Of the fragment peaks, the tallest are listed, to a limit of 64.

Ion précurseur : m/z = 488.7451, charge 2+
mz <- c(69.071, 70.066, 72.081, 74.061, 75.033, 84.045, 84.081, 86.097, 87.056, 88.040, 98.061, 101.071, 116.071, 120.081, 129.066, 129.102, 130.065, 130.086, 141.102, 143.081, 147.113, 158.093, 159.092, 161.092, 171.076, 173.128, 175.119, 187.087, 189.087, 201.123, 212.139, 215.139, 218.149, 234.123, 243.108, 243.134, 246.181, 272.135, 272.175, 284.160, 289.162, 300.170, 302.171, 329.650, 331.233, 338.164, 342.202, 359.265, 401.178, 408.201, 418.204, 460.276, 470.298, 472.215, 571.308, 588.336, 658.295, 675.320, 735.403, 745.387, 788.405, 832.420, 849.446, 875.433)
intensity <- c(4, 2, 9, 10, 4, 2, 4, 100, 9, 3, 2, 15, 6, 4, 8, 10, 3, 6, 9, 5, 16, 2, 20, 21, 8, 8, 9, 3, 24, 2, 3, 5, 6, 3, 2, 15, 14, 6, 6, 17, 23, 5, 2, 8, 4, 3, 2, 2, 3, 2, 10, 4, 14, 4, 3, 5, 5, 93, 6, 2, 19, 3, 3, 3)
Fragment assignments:
74.061 a1
84.045 immonium E-H2O
86.097 immonium L/I
87.056 immonium N
158.093 y1-NH3
159.092 immonium W
161.092 a2
171.076 b2-H2O
173.128 internal SI-CO
175.119 y1
189.087 b2
201.123 internal SI
272.135 y2-NH3
272.175 internal IW-CO
284.160 b3-H2O
289.162 y2
300.170 internal IW
302.171 b3
329.650 y5-NH3++
338.164 y5++
401.178 y3-NH3
418.204 y3
472.215 y4-NH3
658.295 y5-NH3
675.320 y5
788.405 y6
875.433 y7
Best hit: TSIWAENR
Confidence: secure, 99%
PTMs: none
Molecular formula: C42H65N13O14
Calculated mass: 975.4774 Da
Precursor mass error: -1.8 ppm
Explained intensity: 67%
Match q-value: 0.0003
Order not fixed by the main ion series: W4-A5
Probable co-eluting peptide: GANFQELAK, 2+, precursor 489.26. Ions: b2 129.066, y1 147.113, y2 218.149, b3 243.108, y3 331.233, y4 460.276, y5 588.336, y6 735.403, y7 849.446

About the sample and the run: The specimen is from Segatella baroniae B14. Sample details: strain: B14; material: cells; medium: M2-B. enzyme=trypsin. Instrument = Q Exactive HF; fragmentation = HCD.